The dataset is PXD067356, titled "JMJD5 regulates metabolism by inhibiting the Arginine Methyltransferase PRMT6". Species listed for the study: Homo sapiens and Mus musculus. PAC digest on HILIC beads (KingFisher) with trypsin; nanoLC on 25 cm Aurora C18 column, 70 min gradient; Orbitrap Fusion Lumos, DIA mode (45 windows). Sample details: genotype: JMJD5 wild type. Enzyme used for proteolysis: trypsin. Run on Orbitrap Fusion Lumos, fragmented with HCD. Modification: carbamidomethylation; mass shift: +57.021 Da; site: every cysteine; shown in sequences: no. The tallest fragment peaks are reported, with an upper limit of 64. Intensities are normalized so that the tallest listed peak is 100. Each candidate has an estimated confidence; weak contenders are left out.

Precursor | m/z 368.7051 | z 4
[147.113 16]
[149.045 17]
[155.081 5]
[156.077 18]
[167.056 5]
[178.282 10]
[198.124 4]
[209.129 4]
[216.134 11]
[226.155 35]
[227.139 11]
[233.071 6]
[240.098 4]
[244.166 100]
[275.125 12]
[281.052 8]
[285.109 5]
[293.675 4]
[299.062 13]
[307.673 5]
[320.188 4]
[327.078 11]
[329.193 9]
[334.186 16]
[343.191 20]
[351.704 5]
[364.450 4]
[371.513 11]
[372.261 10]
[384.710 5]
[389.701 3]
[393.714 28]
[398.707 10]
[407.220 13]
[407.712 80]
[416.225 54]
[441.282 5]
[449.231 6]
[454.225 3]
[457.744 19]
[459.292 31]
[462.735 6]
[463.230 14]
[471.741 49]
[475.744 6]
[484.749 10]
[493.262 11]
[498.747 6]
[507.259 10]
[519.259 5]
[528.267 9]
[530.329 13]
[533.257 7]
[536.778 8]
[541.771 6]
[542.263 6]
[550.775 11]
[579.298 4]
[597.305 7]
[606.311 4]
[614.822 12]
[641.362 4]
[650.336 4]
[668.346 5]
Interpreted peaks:
m/z 147.113: y1
m/z 198.124: int. SK-H2O
m/z 216.134: int. SK
m/z 226.155: y2-H2O
m/z 227.139: y2-NH3
m/z 244.166: y2
m/z 307.673: b5²⁺
m/z 329.193: a3
m/z 334.186: b6-H2O²⁺
m/z 343.191: b6²⁺
m/z 364.450: p-NH3⁴⁺
m/z 372.261: y3
m/z 398.707: b7-H2O²⁺
m/z 407.712: b7²⁺
m/z 441.282: y4-H2O
m/z 459.292: y4
m/z 462.735: b8-H2O²⁺
m/z 463.230: b8-NH3²⁺
m/z 471.741: b8²⁺
m/z 498.747: b9-NH3²⁺
m/z 507.259: b9²⁺
m/z 530.329: y5
m/z 541.771: b10-H2O²⁺
m/z 542.263: b10-NH3²⁺
m/z 550.775: b10²⁺
m/z 597.305: b5-NH3
m/z 606.311: b11-NH3²⁺
m/z 614.822: b11²⁺
m/z 641.362: y6-NH3
m/z 668.346: b6-NH3
Best hit: EARRTAEQASKPK
Match confidence: confident, 99%
Mods: none
Elemental formula: C60H106N22O21
Monoisotopic mass: 1470.7903 Da
Error: +0.7 ppm
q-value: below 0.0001
Observed mass: 1470.791 Da
Order taken from the database: E1-T5